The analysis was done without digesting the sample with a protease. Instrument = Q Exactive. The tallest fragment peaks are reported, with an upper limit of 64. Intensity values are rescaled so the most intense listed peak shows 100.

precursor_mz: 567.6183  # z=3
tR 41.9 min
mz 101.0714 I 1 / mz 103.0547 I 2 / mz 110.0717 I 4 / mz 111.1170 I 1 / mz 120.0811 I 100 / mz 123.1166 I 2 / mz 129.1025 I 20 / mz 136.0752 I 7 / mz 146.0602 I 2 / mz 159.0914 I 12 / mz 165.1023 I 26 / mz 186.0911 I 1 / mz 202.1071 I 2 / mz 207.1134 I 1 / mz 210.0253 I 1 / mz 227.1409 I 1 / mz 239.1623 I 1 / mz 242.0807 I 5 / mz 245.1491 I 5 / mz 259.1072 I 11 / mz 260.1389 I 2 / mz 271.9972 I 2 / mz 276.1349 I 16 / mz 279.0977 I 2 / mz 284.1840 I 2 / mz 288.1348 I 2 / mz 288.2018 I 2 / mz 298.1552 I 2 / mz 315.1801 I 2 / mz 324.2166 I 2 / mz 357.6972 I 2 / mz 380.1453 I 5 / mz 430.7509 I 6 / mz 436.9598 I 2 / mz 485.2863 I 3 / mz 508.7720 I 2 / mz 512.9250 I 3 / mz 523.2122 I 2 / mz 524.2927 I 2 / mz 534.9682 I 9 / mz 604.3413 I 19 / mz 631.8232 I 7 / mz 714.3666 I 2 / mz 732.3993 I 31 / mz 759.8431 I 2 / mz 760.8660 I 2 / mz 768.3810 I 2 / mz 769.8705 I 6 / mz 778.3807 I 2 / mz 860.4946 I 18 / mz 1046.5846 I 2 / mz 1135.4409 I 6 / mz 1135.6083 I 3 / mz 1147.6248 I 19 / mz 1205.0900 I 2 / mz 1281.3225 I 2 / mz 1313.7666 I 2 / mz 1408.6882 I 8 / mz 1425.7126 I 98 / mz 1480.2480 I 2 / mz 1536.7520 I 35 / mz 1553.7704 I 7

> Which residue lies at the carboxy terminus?
The residue is leucine or isoleucine (L/I).

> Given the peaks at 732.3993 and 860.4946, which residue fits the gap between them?
The residue mass of lysine (K) is 128.0950, which matches the gap of 128.0953.

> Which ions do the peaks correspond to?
{"y2": 288.2018, "y5": 604.3413, "y6": 732.3993, "y7": 860.4946, "y7 2+": 430.7509, "y9": 1147.6248, "y10 2+": 631.8232, "y11": 1425.7126, "y12": 1553.7704, "b2": 276.1349, "y6-H2O 2+": 357.6972, "y11-NH3": 1408.6882, "y12-NH3": 1536.7520, "y12-H2O 2+": 768.3810, "b2-NH3": 259.1072, "internal-TW-CO": 260.1389, "internal-YD": 279.0977, "internal-TW": 288.1348, "internal-WK": 315.1801, "internal-YDT": 380.1453, "immonium Q": 101.0714, "immonium F": 120.0811, "immonium Y": 136.0752, "immonium W": 159.0914}

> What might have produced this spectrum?
FQYDTWKQSTQRL
Assignment confidence: very strong, 99%
Competing matches: -